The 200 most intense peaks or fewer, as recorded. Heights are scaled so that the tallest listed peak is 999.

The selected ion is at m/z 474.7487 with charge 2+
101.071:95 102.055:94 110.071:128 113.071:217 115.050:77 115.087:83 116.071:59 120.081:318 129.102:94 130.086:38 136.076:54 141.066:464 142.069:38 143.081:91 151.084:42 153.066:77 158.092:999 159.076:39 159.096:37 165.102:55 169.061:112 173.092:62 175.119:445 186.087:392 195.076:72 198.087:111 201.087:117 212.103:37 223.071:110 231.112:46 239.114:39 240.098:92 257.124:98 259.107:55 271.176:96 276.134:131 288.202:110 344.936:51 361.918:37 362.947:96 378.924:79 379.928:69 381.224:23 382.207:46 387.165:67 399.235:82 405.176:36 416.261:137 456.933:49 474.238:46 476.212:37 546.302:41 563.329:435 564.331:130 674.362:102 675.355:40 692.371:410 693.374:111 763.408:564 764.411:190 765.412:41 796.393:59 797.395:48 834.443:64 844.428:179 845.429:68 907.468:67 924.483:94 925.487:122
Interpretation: NAAEFQLR, probability 99%
Modifications: none; Calculated mass: 947.4825 Da; Precursor mass error: +0.4 ppm; Matched intensity: 67%; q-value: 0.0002; Protein match: Alpha-1B-glycoprotein (A1bg, Q9EPH1); Order taken from the database: none
Explained peaks: 158.09 [a2] | 763.41 [y6] | 175.12 [y1] | 563.33 [y4] | 692.37 [y5] | 186.09 [b2] | 120.08 [imm. F] | 764.41 [y6 13C] | 416.26 [y3] | 276.13 [FQ internal] | 564.33 [y4 13C] | 201.09 [AE internal] | 169.06 [b2-17] | 693.37 [y5 13C] | 288.20 [y2] | 674.36 [y5-18] | 257.12 [b3] | 271.18 [y2-17] | 101.07 [imm. Q] | 102.06 [imm. E] | 240.10 [b3-17] | 143.08 [AA internal] | 115.09 [AA-28 internal] | 399.24 [y3-17] | 387.17 [EFQ-18 internal] | 834.44 [y7] | 173.09 [AE-28 internal] | 382.21 [y6^2] | 546.30 [y4-17] | 765.41 [y6 13C2] | 239.11 [b3-18] | 476.21 [AEFQ internal] | 159.10 [a2 13C] | 405.18 [EFQ internal]

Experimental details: Organism of origin: Rattus norvegicus. Sample conditions: method: nanoLC-MS/MS, data-dependent acquisition, label-free. Proteolytic enzyme: trypsin.